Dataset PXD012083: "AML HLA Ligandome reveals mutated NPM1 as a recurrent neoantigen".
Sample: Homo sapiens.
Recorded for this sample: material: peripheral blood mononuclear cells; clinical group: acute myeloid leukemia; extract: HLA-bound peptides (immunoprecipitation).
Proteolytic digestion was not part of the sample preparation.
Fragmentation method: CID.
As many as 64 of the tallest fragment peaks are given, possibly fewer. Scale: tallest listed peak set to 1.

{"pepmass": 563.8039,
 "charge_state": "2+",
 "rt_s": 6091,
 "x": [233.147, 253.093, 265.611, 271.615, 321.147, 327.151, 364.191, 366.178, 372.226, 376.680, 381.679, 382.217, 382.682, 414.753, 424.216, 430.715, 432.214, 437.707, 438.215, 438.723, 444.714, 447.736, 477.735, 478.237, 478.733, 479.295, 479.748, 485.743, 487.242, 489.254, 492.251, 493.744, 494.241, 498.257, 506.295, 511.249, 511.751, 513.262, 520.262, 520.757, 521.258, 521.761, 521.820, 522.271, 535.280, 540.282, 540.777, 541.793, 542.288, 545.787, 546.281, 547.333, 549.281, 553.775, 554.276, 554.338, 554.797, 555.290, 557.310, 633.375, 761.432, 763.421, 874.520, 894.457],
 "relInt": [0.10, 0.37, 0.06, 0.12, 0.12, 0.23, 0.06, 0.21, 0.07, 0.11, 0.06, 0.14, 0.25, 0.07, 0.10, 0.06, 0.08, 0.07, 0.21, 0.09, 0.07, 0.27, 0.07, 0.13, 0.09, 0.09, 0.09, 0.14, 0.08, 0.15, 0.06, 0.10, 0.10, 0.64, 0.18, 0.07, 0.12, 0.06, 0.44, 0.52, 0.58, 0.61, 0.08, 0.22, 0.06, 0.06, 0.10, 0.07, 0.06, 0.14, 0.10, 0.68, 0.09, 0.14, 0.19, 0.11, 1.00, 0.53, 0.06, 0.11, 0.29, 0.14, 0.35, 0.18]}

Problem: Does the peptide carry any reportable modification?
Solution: No, nothing to report.

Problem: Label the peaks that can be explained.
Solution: 233.147 y(2), 364.191 y(3), 633.375 y(5), 761.432 y(6), 874.520 y(7), 506.295 y(8)²⁺, 253.093 b(2), 366.178 b(3), 494.241 b(4), 763.421 b(6), 382.217 b(6)²⁺, 894.457 b(7), 447.736 b(7)²⁺, 498.257 b(8)²⁺, 438.723 b(7)-H2O²⁺, 489.254 b(8)-H2O²⁺, 554.797 p-H2O²⁺, 555.290 p-NH3²⁺

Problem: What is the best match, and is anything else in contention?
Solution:
#1 DHIQRIMTL, 0.99

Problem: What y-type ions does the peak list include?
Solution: y2, y3, y5, y6, y7 and y8.